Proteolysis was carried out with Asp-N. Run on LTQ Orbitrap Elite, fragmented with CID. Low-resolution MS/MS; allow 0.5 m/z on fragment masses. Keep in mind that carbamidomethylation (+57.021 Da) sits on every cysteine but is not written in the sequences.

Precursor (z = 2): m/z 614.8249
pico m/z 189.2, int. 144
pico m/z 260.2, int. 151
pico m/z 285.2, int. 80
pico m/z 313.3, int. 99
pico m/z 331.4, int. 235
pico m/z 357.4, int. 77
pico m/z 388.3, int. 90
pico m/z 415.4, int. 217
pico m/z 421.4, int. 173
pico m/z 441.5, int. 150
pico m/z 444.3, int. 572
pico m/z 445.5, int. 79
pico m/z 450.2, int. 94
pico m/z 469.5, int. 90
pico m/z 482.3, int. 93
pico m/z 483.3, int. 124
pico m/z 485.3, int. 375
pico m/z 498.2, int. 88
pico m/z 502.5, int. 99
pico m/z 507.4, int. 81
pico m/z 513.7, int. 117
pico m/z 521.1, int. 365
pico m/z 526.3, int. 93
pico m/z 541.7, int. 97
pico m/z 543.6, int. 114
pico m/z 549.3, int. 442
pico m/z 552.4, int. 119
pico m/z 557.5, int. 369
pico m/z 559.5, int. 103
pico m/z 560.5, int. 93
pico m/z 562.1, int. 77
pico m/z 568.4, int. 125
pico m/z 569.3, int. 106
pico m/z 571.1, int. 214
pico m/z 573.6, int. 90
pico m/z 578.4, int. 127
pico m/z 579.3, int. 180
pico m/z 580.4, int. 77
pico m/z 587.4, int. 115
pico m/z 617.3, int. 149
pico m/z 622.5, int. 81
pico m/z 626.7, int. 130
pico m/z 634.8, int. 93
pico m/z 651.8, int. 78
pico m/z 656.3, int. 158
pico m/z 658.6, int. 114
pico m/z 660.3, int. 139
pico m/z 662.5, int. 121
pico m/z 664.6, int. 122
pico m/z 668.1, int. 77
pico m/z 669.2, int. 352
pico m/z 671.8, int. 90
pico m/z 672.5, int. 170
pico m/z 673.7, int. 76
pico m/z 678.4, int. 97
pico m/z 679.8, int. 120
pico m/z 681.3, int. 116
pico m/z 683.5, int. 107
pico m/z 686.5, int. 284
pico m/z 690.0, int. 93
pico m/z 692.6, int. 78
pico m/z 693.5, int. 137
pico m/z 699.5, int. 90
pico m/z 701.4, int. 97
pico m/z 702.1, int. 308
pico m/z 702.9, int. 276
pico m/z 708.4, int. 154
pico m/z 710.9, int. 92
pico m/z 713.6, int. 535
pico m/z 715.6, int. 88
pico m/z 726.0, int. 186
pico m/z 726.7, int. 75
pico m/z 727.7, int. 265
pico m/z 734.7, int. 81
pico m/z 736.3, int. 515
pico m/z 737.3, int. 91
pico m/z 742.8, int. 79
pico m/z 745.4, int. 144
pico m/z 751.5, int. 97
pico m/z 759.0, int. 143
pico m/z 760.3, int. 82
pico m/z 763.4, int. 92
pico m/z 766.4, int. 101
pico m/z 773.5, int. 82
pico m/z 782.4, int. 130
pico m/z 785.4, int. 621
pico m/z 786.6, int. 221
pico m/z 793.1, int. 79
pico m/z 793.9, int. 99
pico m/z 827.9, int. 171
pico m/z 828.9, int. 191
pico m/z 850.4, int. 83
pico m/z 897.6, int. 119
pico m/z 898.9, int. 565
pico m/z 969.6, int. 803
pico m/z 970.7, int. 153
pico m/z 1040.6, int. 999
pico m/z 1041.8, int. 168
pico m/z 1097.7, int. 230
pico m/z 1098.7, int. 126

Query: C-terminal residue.
L/I, that is, leucine or isoleucine.

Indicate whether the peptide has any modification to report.
Nope.

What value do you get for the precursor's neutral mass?
A neutral mass of 1227.635 Da follows from (m/z − 1.00728) × 2.

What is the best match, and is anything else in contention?
* DGIEQEILAAGI	0.99

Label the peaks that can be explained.
1040.6 b_10; 969.6 b_9; 785.4 b_7; 444.3 y_5; 557.5 y_6; 686.5 y_7; 331.4 y_4; 1097.7 b_11; 970.7 b_9 iso1; 260.2 y_3; 189.2 y_2; 1098.7 b_11 iso1; 313.3 y_4-H2O; 526.3 b_5-NH3; 445.5 y_5 iso1